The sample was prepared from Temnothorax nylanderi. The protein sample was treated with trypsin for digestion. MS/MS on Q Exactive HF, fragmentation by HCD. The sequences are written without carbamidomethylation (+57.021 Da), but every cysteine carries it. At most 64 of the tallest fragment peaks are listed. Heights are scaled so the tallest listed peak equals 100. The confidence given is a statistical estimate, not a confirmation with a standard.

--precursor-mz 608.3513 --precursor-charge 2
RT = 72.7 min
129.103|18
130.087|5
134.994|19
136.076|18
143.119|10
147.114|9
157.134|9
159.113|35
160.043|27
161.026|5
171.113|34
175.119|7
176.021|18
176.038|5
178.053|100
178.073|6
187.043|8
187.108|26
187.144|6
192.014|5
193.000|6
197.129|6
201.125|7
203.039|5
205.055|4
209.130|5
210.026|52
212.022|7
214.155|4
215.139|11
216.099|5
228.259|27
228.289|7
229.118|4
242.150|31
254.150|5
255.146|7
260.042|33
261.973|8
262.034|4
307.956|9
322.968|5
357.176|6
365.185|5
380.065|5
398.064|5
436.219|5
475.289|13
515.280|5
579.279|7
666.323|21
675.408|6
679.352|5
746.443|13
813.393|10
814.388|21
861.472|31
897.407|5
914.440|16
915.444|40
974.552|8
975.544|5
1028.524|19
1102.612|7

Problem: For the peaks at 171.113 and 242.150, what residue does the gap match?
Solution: gap=71.037; residue=alanine (A); residue mass=71.037

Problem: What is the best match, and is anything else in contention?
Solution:
1) LGALDATVNTLK [confident]

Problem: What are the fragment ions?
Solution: 147.114 = y1; 475.289 = y4; 675.408 = y6; 746.443 = y7; 861.472 = y8; 974.552 = y9; 1102.612 = y11; 171.113 = b2; 242.150 = b3; 129.103 = y1-H2O; 130.087 = y1-NH3; 143.119 = a2; 214.155 = a3

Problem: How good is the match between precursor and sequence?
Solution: By calculation the m/z is 608.3508, which means an error of +0.8 ppm.

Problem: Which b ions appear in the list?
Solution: b2 and b3.